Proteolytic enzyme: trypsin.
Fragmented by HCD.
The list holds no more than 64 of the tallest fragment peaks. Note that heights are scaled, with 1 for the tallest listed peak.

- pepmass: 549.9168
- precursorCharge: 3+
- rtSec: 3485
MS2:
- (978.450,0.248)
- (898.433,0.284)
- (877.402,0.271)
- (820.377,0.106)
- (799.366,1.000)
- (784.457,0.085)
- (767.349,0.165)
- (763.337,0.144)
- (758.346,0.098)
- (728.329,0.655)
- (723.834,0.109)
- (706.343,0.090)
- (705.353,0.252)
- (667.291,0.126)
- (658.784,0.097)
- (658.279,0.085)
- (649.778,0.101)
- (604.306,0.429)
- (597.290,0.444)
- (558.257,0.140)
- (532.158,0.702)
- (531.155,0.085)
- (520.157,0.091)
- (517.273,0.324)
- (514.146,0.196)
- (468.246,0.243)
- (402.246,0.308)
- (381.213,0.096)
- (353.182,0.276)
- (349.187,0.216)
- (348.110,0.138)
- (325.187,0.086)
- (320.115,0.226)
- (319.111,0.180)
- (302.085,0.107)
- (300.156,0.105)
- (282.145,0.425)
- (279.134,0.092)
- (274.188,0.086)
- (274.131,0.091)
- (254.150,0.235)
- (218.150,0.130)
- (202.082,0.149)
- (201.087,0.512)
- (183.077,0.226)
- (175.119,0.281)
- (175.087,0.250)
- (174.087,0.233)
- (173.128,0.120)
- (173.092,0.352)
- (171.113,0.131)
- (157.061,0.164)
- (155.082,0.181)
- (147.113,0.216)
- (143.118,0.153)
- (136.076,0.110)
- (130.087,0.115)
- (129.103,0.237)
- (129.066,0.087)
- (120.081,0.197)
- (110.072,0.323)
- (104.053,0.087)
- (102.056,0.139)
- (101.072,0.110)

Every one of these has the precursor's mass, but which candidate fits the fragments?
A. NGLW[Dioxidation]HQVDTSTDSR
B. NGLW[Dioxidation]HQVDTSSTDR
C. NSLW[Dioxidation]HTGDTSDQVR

C

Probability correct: 90%
Peak labels: 175.119 = y1 | 274.188 = y2 | 402.246 = y3 | 517.273 = y4 | 604.306 = y5 | 705.353 = y6 | 353.182 = y6++ | 820.377 = y7 | 877.402 = y8 | 978.450 = y9 | 558.257 = y10++ | 667.291 = y11++ | 723.834 = y12++ | 767.349 = y13++ | 202.082 = b2 | 658.784 = y11-NH3++ | 758.346 = y13-H2O++ | 174.087 = a2 | 101.072 = immonium Q | 110.072 = immonium H